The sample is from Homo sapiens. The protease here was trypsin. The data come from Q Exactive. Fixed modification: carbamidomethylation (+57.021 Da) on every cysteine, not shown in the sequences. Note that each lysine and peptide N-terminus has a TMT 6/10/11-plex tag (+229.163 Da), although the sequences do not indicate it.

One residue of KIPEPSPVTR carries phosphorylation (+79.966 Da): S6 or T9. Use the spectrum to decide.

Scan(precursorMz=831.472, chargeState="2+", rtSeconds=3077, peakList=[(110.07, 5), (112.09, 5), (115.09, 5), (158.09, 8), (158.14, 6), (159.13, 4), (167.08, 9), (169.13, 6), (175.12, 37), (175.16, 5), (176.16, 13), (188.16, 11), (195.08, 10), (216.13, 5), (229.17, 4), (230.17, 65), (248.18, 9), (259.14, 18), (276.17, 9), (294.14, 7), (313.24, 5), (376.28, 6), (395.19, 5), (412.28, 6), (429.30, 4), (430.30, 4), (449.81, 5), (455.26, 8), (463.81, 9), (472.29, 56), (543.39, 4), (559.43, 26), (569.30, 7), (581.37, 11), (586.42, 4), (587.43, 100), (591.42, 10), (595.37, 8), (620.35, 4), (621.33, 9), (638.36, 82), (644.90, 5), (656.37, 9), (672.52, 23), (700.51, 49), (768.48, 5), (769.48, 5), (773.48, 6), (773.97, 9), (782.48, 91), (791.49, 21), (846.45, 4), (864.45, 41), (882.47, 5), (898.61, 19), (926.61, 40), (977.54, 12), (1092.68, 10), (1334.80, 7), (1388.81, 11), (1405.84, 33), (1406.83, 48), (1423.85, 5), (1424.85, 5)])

It is on S6, making the peptide KIPEPS[Phospho]PVTR. Judged by y2 at 276.17 and y4 at 472.29, the fit is to S6 and not to T9.

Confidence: near certain, 99%
Explained peaks:
mz,ion
175.12,y1
276.17,y2
472.29,y4
587.43,b1
700.51,b2
926.61,b4
158.09,y1-NH3
259.14,y2-NH3
455.26,y4-NH3
638.36,y6-H3PO4
864.45,y8-H3PO4
977.54,y9-H3PO4
1092.68,b6-H3PO4
595.37,b7-H3PO4^2
644.90,b8-H3PO4^2
559.43,a1
672.52,a2
898.61,a4
782.48,p-H3PO4^2
112.09,immonium R-NH3
230.17,whole tag